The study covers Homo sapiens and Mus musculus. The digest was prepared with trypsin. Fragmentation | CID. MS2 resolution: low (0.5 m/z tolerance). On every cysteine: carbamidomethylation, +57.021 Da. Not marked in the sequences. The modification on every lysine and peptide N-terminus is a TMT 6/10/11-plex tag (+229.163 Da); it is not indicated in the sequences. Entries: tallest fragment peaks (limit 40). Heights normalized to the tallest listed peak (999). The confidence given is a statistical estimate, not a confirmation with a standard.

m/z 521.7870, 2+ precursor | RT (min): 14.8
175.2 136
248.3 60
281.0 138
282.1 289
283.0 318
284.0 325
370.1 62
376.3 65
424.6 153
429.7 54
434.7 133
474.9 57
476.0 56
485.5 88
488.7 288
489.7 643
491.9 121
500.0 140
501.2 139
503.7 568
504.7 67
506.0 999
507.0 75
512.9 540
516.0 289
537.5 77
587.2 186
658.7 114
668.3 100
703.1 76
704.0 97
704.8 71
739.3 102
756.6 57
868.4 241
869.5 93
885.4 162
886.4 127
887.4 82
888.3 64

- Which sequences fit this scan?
  GHLMAER
Assignment confidence: 0.95
Lower-ranked matches: none

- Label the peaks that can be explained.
  y1 175.2, b6 2+ 434.7, y4 506.0, y4 13C 507.0, p-H2O 2+ 512.9, b3 537.5, b4 668.3, b5 739.3, y6 756.6, b6 868.4, b6 13C 869.5

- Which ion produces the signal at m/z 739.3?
  Peak m/z 739.3 -> b5: the first 5 residues (GHLMA), charge 1+.